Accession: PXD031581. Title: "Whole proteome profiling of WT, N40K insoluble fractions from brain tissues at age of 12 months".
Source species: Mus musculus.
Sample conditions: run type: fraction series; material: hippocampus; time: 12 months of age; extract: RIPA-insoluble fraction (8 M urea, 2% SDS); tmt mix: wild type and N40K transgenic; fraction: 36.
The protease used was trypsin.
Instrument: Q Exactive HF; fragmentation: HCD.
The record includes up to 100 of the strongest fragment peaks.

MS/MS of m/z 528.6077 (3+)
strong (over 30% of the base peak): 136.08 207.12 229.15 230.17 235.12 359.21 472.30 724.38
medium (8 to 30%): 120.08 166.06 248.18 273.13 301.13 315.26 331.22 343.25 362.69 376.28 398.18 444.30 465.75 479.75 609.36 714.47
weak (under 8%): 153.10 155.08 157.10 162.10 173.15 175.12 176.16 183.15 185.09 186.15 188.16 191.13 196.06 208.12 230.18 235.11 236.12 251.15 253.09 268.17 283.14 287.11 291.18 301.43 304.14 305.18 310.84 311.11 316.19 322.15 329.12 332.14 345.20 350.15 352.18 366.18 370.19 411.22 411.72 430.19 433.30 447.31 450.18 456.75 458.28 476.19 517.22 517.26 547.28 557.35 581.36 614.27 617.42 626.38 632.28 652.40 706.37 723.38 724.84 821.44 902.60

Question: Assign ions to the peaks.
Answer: 229.15 (y2) | 316.19 (y3) | 359.21 (b1) | 472.30 (b2) | 609.36 (b3) | 305.18 (b3 2+) | 724.38 (b4) | 362.69 (b4 2+) | 821.44 (b5) | 411.22 (b5 2+) | 479.75 (b6 2+) | 706.37 (b4-H2O) | 331.22 (a1) | 444.30 (a2) | 581.36 (a3) | 157.10 (int. SP-CO) | 185.09 (int. SP) | 207.12 (int. PH-CO) | 235.11 (int. FS) | 235.12 (int. PH) | 251.15 (int. LH) | 253.09 (int. HD) | 273.13 (int. HY-CO) | 301.13 (int. HY) | 350.15 (int. HDP) | 366.18 (int. LHD) | 398.18 (int. PHY) | 632.28 (int. PHYFS) | 120.08 (immonium F) | 136.08 (immonium Y) | 230.17 (tag ion)

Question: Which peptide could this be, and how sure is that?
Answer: (tmt)-ELHDPHYFSPI [0.99]

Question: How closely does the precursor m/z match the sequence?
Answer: The expected m/z is 528.6067, making the error +1.9 ppm.

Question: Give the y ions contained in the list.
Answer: y2 and y3.

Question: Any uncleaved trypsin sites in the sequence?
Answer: None.

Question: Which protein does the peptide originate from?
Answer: Clusterin (Clu, Q06890), residues 198 to 208.